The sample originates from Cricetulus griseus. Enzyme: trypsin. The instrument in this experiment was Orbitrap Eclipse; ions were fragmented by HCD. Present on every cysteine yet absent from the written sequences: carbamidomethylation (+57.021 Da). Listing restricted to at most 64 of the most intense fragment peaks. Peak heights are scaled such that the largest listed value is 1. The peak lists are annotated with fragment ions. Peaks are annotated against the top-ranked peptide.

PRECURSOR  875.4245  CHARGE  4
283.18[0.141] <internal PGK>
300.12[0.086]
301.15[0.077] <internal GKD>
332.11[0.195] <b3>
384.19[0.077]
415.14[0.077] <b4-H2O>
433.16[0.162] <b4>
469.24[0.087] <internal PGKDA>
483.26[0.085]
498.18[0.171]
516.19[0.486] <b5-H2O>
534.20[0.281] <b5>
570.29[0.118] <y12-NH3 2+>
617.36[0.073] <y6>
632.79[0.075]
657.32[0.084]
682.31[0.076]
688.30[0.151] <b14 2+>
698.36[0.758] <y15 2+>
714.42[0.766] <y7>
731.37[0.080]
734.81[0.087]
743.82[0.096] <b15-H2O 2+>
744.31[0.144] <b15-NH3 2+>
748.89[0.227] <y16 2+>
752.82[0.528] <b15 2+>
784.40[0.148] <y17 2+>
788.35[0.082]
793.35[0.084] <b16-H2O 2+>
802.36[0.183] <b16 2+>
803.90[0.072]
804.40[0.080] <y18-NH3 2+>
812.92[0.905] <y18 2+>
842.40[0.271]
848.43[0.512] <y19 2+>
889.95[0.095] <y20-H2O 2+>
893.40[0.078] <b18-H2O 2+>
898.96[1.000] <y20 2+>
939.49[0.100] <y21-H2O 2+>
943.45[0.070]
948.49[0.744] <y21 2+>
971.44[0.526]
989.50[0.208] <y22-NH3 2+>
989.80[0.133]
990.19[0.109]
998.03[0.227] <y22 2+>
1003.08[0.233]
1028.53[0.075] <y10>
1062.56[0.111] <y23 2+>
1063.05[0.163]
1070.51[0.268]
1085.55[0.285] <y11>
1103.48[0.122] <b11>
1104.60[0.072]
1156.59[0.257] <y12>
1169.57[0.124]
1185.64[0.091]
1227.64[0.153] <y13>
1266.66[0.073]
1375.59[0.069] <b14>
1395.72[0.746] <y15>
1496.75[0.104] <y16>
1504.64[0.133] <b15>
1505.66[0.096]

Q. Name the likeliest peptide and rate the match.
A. SEDTTPGKDATSGQEVVTAGATPAAAGEGQPPSTGKK, 99%

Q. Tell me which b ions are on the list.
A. b3, b4, b5, b11, b14, b15 and b16.